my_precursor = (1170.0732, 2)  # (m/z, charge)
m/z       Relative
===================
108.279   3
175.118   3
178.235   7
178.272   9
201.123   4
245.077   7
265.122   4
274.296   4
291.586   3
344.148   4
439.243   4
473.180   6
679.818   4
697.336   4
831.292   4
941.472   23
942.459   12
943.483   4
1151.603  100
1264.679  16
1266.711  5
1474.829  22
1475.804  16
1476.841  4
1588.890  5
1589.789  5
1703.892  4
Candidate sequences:
- DIDEYDNPLLPLPFNFNFR (confidence 0.99)
PTMs: none | Molecular formula: C110H155N25O32 | Calculated mass: 2338.1270 Da | Error: +2.1 ppm | Explained intensity: 70% | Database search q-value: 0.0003 | Observed mass: 2338.132 Da
What each peak is: y1 175.118 | a2 201.123 | internal-DE 245.077 | b3 344.148 | b4 473.180 | y5 697.336 | y7 941.472 | y9 1151.603 | y10 1264.679 | y12 1474.829 | y13 1588.890 | y14 1703.892

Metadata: Recorded for this sample: organism: Saccharomyces cerevisiae. Enzyme used for proteolysis: trypsin. Note that fragmentation was by HCD.